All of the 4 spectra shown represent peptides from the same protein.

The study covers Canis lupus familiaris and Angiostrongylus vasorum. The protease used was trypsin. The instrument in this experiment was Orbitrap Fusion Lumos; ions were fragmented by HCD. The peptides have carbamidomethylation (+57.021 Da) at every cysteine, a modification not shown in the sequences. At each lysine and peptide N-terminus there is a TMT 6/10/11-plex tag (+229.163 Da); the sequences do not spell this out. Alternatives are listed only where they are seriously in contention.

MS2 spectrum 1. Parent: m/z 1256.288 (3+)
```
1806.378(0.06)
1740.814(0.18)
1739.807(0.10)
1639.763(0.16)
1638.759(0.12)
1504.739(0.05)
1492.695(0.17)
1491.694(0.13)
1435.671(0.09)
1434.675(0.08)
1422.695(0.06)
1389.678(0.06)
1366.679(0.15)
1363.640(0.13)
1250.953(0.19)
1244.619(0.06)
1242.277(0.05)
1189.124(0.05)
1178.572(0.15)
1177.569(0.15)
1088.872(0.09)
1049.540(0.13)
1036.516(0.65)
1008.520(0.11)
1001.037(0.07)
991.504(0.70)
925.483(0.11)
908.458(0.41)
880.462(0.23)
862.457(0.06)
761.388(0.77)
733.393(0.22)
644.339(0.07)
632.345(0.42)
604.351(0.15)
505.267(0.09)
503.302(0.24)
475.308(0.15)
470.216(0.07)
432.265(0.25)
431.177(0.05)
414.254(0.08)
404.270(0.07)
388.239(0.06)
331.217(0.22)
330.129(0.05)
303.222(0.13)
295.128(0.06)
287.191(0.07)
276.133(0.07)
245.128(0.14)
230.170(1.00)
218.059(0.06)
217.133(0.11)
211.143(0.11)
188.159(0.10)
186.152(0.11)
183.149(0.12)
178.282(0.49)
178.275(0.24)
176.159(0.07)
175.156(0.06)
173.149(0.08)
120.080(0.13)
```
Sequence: TTAEEFQPFFNEKTFGAGEADCGLRPLFE
Chance of being right: 99%
What each peak is: 230.170 (cleaved tag), 761.388 (b5), 991.504 (y8), 1036.516 (b7), 632.345 (b4), 908.458 (b6), 432.265 (b2), 503.302 (b3), 880.462 (a6), 733.393 (a5), 331.217 (b1), 1740.814 (y16 isotope), 1492.695 (y14 isotope), 1639.763 (y15 isotope), 1178.572 (y10 isotope), 475.308 (a3), 1177.569 (y10), 604.351 (a4), 245.128 (int. PF), 1363.640 (y12), 303.222 (a1), 1491.694 (y14), 120.080 (immonium F), 1638.759 (y15), 183.149 (int. PL-CO), 1008.520 (a7), 211.143 (int. PL), 217.133 (int. PF-CO), 1739.807 (y16), 1435.671 (y13 isotope), 505.267 (y4), 1434.675 (y13), 414.254 (b2-H2O), 644.339 (y5-NH3), 404.270 (a2), 276.133 (int. FQ), 295.128 (y2), 218.059 (int. CG), 431.177 (int. TAEE), 330.129 (int. AEE)

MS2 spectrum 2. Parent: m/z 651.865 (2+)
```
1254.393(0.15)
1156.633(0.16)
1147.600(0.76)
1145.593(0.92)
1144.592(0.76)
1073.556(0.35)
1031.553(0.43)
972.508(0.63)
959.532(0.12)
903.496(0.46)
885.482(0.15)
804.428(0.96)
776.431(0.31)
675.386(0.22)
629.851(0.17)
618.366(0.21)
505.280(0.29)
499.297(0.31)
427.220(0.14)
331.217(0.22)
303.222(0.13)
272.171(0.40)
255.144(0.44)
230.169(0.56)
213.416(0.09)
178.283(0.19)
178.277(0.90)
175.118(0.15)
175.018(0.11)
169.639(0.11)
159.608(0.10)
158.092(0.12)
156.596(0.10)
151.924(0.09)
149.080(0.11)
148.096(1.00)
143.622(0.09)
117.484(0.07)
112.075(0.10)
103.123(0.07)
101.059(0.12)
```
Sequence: TSSIGEVQPR
Chance of being right: 99%
What each peak is: 804.428 (b6), 972.508 (y9), 230.169 (cleaved tag), 903.496 (b7), 255.144 (y2-NH3), 1031.553 (b8), 272.171 (y2), 776.431 (a6), 499.297 (y4), 505.280 (b3), 675.386 (b5), 331.217 (b1), 618.366 (b4), 175.118 (y1), 885.482 (y8), 303.222 (a1), 158.092 (y1-NH3)

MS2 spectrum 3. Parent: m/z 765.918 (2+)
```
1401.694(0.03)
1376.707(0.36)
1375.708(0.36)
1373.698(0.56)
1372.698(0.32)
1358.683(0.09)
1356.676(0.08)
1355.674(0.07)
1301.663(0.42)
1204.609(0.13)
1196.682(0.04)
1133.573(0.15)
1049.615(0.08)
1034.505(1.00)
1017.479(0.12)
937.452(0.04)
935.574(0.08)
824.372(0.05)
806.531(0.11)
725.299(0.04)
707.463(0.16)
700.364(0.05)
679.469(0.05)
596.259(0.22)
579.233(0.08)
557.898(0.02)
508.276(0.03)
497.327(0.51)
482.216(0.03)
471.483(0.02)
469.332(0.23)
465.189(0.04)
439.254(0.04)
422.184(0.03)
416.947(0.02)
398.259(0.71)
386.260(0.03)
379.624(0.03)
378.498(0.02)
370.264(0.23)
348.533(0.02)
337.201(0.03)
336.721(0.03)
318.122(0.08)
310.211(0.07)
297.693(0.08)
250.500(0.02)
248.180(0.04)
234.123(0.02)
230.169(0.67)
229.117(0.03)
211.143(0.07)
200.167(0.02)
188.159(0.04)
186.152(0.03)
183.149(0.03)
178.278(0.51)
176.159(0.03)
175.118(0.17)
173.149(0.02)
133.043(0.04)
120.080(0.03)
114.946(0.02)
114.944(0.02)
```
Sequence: PAVPLVENFCR
Chance of being right: 99%
What each peak is: 1034.505 (y8), 398.259 (b2), 230.169 (cleaved tag), 497.327 (b3), 370.264 (a2), 469.332 (a3), 596.259 (y4), 175.118 (y1), 707.463 (b5), 1133.573 (y9), 1204.609 (y10), 1017.479 (y8-NH3), 806.531 (b6), 318.122 (y2-NH3), 1049.615 (b8), 579.233 (y4-NH3), 935.574 (b7), 310.211 (int. VPL), 211.143 (int. PL), 824.372 (y6), 700.364 (int. PLVENF), 679.469 (a5), 937.452 (y7), 465.189 (y3-NH3), 725.299 (y5), 133.043 (immonium C(cam)), 439.254 (int. PLVE), 1196.682 (b9), 482.216 (y3), 229.117 (int. VE), 120.080 (immonium F), 183.149 (int. PL-CO)

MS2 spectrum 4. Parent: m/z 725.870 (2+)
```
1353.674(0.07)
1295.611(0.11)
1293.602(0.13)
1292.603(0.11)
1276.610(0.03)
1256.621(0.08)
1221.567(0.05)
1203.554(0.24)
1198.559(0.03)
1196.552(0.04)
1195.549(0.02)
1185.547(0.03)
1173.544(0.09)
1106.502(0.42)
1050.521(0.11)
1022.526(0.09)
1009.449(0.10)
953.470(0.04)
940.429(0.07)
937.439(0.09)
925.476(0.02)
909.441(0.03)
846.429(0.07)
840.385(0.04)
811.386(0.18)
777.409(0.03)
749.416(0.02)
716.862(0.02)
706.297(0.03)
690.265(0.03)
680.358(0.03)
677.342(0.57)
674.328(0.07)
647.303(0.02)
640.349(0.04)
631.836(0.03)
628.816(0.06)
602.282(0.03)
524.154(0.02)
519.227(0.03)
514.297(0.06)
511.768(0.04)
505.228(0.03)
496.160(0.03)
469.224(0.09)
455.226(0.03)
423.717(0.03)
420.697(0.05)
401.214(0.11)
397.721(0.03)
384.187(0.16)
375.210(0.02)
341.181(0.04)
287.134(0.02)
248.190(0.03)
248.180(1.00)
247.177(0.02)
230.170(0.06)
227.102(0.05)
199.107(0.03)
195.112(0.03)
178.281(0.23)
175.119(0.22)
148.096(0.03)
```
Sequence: PPSEHCIPER
Chance of being right: 99%
What each peak is: 1106.502 (y9-H2O), 175.119 (y1), 811.386 (y6), 384.187 (y3-NH3), 401.214 (y3), 1050.521 (b7), 1009.449 (y8-H2O), 937.439 (b6), 469.224 (b6^2+), 1022.526 (a7), 940.429 (y7), 674.328 (y5), 230.170 (cleaved tag), 514.297 (y4), 640.349 (b4), 1276.610 (b9), 777.409 (b5), 909.441 (a6), 505.228 (y8-H2O^2+), 716.862 (p-H2O^2+), 749.416 (a5), 287.134 (y2-NH3)

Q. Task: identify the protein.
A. Prothrombin (F2, A0A8C0SEK6, Canis lupus).

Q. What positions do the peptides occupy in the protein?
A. PPSEHCIPER (208-217), PAVPLVENFCR (253-263), TTAEEFQPFFNEKTFGAGEADCGLRPLFE (314-342), TSSIGEVQPR (526-535).

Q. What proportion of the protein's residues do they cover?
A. 60 of 636 residues; coverage 9%.